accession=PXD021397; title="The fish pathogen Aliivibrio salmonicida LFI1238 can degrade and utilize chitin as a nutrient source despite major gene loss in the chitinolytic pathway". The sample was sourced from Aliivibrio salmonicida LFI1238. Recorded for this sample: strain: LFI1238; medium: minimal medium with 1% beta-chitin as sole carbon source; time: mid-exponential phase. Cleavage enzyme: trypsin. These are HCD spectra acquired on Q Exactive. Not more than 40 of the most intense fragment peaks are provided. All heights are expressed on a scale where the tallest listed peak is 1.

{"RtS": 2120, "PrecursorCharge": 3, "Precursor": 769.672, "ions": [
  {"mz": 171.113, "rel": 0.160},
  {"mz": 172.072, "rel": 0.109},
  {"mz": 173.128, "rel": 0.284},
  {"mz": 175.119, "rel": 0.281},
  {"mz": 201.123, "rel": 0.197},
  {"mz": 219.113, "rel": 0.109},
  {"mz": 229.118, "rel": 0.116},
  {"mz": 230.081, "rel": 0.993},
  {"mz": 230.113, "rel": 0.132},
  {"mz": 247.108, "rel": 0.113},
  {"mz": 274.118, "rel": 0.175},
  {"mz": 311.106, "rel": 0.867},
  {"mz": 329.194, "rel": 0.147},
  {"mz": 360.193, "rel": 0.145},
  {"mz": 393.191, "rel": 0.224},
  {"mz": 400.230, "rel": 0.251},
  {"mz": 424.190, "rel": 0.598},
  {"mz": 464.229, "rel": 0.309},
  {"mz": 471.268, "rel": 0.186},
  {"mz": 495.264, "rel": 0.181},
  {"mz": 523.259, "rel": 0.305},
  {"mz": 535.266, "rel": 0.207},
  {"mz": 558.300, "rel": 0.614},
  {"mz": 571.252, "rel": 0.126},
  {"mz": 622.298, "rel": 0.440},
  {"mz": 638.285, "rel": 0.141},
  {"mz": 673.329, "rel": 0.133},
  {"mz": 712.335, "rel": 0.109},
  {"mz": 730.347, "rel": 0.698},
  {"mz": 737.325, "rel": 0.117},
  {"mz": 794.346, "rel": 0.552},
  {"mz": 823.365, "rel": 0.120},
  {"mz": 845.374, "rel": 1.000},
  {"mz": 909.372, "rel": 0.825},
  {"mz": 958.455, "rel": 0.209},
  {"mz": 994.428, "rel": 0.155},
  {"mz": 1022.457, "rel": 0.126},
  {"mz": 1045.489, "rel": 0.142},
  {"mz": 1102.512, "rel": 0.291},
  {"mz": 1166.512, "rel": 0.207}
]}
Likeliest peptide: YM[Oxidation]LVDGQGNFGSIDGDSAAAM[Oxidation]R (confidence 99%)
Formula: C95H147N27O36S2
Theoretical neutral mass: 2305.9943 Da
Explained intensity: 86%
Backbone bonds with an ion: 16 of 21
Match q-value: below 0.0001
From protein: DNA gyrase subunit A (gyrA, B6EN41)
Protein positions: 106-127
What each peak is: 172.07 is int(GN), 173.13 is int(SI-CO), 175.12 is y1, 201.12 is int(SI), 229.12 is int(ID), 230.11 is int(SAA), 247.11 is b2-CH4SO, 311.11 is b2, 329.19 is y3-CH4SO, 360.19 is b3-CH4SO, 393.19 is y3, 400.23 is y4-CH4SO, 424.19 is b3, 464.23 is y4, 471.27 is y5-CH4SO, 495.26 is a4, 523.26 is b4, 535.27 is y5, 558.30 is y6-CH4SO, 622.30 is y6, 638.29 is b5, 673.33 is y7-CH4SO, 730.35 is y8-CH4SO, 737.33 is y7, 794.35 is y8, 823.37 is b7, 845.37 is y9-CH4SO, 909.37 is y9, 958.46 is y10-CH4SO, 994.43 is b9, 1022.46 is y10, 1045.49 is y11-CH4SO, 1102.51 is y12-CH4SO, 1166.51 is y12